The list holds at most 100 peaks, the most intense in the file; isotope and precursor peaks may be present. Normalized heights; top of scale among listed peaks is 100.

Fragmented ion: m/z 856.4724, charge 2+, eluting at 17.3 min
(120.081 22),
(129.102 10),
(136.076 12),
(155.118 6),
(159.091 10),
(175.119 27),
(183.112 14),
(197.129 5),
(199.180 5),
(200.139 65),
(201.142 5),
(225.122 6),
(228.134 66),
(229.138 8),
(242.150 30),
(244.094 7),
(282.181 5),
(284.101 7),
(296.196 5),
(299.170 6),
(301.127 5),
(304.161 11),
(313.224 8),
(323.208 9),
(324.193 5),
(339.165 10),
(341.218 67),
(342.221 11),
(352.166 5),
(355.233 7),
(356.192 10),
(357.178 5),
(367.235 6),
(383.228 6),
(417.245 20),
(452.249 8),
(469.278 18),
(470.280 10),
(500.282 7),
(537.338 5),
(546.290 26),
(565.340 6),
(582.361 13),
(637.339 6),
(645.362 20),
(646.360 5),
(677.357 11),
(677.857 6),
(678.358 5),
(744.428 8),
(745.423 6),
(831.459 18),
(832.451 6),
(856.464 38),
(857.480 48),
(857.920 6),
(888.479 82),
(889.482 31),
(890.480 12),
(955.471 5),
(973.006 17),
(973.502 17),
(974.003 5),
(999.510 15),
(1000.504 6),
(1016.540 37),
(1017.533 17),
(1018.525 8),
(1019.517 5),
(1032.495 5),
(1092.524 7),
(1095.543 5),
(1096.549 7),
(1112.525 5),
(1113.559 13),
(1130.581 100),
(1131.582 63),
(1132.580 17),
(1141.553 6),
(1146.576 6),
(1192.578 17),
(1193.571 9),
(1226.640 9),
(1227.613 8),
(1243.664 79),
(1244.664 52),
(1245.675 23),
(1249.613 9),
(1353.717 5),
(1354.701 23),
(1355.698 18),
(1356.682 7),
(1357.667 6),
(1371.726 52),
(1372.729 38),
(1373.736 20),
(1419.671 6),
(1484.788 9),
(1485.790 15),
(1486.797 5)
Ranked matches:
#1 NLLQLNQGSVVELER, probability 99%
Chemical formula: C73H126N22O25 | Theoretical neutral mass: 1710.9264 Da | Intensity explained: 71% | Bond coverage: 13 of 14 | Observed mass: 1710.930 Da | Order taken from the database: N1-L2
Ions assigned:
175.119: y1
200.139: a2
201.142: a2 iso1
228.134: b2
229.138: b2 iso1
242.150: int LQ
304.161: y2
313.224: a3
323.208: b3-18
324.193: b3-17
341.218: b3
342.221: b3 iso1
355.233: int LLQ
356.192: int QLN
417.245: y3
452.249: b4-17
469.278: b4
470.280: b4 iso1
546.290: y4
565.340: b5-17
582.361: b5
645.362: y5
646.360: y5 iso1
677.357: y12-18(2+)
677.857: y12-18(2+) iso1
678.358: y12-18(2+) iso2
744.428: y6
831.459: y7
888.479: y8
889.482: y8 iso1
890.480: y8 iso2
999.510: y9-17
1016.540: y9
1113.559: y10-17
1130.581: y10
1131.582: y10 iso1
1132.580: y10 iso2
1226.640: y11-17
1243.664: y11
1244.664: y11 iso1
1245.675: y11 iso2
1353.717: y12-18
1354.701: y12-17
1355.698: y12-17 iso1
1371.726: y12
1372.729: y12 iso1
1373.736: y12 iso2

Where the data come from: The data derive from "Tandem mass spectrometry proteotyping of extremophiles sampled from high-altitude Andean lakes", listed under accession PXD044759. The sample: organism: unclassified Chromatiaceae bacterium; strain: isolate SS13; material: cells. Enzyme used for proteolysis: trypsin. Run on Q Exactive HF.